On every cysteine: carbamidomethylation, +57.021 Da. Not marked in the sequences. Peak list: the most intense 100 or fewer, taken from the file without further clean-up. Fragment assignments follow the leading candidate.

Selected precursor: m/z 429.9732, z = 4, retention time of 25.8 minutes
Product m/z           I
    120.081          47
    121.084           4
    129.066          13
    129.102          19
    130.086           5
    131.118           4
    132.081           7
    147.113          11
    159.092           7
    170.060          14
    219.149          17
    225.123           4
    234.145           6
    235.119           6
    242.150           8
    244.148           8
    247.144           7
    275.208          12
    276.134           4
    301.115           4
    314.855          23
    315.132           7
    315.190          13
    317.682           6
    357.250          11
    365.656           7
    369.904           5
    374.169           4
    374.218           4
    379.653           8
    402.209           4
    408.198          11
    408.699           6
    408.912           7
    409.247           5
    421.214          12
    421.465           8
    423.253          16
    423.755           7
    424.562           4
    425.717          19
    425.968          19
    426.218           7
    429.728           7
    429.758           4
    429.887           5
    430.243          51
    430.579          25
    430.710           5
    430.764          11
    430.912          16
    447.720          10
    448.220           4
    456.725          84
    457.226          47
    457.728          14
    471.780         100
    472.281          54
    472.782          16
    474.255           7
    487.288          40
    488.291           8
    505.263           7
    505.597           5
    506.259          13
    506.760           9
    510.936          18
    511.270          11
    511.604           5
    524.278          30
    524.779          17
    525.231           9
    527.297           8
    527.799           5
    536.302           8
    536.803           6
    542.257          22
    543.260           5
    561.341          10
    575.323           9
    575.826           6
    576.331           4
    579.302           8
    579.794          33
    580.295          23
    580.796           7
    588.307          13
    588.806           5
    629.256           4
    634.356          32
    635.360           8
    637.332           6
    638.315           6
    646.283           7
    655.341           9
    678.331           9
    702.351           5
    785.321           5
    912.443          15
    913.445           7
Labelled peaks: 120.081 is immonium F, 121.084 is immonium F 13C, 129.102 is y1-H2O, 130.086 is y1-NH3, 147.113 is y1, 159.092 is immonium W, 314.855 is y8+++, 315.132 is b5-NH3++, 315.190 is y8+++ 13C, 374.169 is internal-EPF, 379.653 is b6-NH3++, 423.253 is y7++, 423.755 is y7++ 13C, 425.717 is precursor-NH3++++, 425.968 is precursor-NH3++++ 13C, 426.218 is precursor-NH3++++ 13C2, 471.780 is y8++, 472.281 is y8++ 13C, 472.782 is y8++ 13C2, 510.936 is y13+++, 511.270 is y13+++ 13C, 511.604 is y13+++ 13C2, 527.297 is y9-H2O++, 527.799 is y9-H2O++ 13C, 536.302 is y9++, 536.803 is y9++ 13C, 629.256 is b5-NH3, 637.332 is y11++, 646.283 is b5
Best match: WKESDEPFRPVQAK, 0.99
Chemical formula: C78H117N21O23; Theoretical neutral mass: 1715.8631 Da; Intensity explained: 35%; Observed mass: 1715.864 Da; Order taken from the database: K2-E3, S4-D5, F8-A13

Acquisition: These are HCD spectra. The sample consists of synthetic peptides.